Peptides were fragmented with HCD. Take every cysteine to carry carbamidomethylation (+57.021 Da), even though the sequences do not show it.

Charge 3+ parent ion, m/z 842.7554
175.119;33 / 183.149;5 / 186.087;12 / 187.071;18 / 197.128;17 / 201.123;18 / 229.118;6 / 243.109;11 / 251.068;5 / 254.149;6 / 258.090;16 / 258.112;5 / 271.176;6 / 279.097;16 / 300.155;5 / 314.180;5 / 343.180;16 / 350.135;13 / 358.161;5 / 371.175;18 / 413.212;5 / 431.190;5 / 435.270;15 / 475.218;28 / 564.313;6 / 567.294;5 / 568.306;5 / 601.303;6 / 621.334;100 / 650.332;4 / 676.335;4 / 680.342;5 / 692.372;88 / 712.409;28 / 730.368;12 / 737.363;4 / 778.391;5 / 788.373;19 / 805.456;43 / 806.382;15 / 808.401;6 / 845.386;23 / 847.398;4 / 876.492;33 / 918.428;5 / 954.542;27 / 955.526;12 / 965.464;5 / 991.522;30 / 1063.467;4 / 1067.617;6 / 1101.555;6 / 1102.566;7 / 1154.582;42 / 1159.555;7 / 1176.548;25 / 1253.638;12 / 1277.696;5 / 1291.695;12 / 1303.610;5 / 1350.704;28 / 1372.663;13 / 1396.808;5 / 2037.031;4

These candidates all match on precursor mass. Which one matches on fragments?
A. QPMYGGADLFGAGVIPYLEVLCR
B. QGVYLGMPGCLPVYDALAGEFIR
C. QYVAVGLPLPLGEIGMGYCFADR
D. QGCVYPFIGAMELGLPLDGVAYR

Answer: B (QGVYLGMPGCLPVYDALAGEFIR). Matched b and y ions: 2 for A, 14 for B, 1 for C and 4 for D.

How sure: 0.95
Fragment ions:
mz,ion
621.334,y(5)
692.372,y(6)
805.456,y(7)
1154.582,y(10)
876.492,y(8)
175.119,y(1)
991.522,y(9)
475.218,internal PVYD
1350.704,y(12)
1176.548,b(11)
371.175,internal CLP
187.071,internal DA
197.128,internal PV
279.097,internal YD
435.270,y(3)
1372.663,b(13)
350.135,internal YDA
186.087,b(2)
271.176,y(2)-NH3
564.313,y(4)
300.155,internal DAL
431.190,b(4)-NH3
1063.467,b(10)